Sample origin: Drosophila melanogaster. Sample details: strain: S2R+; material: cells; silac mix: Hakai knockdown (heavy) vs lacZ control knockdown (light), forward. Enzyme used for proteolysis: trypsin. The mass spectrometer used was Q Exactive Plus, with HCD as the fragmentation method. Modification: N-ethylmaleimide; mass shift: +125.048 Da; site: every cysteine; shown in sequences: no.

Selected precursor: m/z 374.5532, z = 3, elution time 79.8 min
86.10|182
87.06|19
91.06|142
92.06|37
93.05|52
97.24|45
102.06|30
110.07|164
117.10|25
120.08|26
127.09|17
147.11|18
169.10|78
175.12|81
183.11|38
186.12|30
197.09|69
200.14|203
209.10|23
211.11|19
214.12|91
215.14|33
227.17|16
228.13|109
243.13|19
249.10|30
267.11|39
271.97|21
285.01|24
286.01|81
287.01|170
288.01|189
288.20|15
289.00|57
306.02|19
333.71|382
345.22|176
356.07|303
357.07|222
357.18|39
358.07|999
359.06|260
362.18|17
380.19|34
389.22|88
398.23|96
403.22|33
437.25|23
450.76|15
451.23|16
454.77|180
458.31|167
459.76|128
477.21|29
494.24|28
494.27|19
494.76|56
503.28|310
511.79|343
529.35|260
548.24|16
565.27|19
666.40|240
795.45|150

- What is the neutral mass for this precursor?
  Applying (m/z − 1.00728) × 3 yields 1120.638 Da.

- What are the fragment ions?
  175.12  y1
288.20  y2
345.22  y3
458.31  y4
529.35  y5
666.40  y6
333.71  y6++
795.45  y7
398.23  y7++
454.77  y8++
511.79  y9++
214.12  b2
503.28  y9-NH3++
197.09  b2-NH3
186.12  a2
200.14  int. NL-CO
209.10  int. HA
215.14  int. LQ[Deamidated]-CO
228.13  int. NL
243.13  int. LQ[Deamidated]
267.11  int. Q[Deamidated]H
357.18  int. NLQ[Deamidated]
380.19  int. LQ[Deamidated]H
451.23  int. LQ[Deamidated]HA
494.24  int. NLQ[Deamidated]H
86.10  imm(L/I)
87.06  imm(N)
110.07  imm(H)

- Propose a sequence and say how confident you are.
  VNLQ[Deamidated]HALGLR
Match probability: 99%
Other possibilities: n/a

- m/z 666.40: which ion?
  m/z 666.40 is labelled y6, which refers to the last 6 residues (HALGLR), charge 1+.

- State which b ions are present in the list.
  b2.

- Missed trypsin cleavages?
  The peptide contains none.